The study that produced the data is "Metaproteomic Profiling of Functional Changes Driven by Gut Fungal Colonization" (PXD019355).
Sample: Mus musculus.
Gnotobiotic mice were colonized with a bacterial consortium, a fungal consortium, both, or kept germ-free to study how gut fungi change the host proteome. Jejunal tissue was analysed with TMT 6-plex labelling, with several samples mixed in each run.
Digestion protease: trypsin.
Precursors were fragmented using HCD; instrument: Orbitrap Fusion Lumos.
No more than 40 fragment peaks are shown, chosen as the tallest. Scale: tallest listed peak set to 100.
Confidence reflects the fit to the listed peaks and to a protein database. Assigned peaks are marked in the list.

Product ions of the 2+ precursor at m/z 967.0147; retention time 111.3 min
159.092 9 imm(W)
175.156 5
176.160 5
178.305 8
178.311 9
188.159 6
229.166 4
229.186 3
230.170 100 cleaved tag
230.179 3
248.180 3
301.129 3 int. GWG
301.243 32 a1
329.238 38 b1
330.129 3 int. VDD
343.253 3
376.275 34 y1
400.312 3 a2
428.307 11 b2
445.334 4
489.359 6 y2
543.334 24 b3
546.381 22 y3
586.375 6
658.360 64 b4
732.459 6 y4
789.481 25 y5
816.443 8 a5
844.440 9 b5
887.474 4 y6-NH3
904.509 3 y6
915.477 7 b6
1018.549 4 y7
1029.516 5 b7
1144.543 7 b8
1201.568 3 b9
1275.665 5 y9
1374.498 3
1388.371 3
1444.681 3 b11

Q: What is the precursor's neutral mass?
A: That works out to 1932.015 Da: (m/z − 1.00728) × 2.

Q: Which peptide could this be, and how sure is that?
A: {"(tmt)-VVDDWANDGWGLK(tmt)": "99%"}

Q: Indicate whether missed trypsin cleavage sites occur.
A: None present.

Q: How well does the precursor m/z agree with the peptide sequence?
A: Calculated m/z 967.0146 implies an error of +0.1 ppm.